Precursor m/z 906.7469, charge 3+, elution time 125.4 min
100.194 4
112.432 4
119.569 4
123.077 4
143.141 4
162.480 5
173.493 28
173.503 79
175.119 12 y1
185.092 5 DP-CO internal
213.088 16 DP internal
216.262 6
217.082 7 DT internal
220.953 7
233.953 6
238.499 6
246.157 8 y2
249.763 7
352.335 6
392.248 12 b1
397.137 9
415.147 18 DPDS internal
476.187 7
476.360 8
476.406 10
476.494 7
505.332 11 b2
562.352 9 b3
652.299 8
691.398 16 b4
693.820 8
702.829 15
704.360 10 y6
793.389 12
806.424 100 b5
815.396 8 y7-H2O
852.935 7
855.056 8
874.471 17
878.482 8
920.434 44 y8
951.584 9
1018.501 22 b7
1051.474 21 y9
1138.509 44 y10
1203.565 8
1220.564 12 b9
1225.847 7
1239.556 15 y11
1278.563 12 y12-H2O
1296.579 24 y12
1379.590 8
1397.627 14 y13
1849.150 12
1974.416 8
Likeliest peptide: (+304.21)-SLGEDPDSDTTGTSMSESEELAR
Chance of being right: 99%
Modifications: a TMTpro tag on the N-terminus
Elemental formula: C102[13C]7H177N27[15N]2O49S
Theoretical neutral mass: 2717.2146 Da
Mass error: +1.6 ppm
Matched intensity: 56%
Bonds covered: 16 of 22
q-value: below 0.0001
Protein: Opioid growth factor receptor (Ogfr, Q99PG2)
Residues: 601-623
Organism: Mus musculus

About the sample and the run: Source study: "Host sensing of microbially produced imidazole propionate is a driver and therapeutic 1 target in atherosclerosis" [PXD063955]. The sample analysed here came from Mus musculus. Digestion: trypsin. Instrument: Orbitrap Fusion; fragmentation: HCD.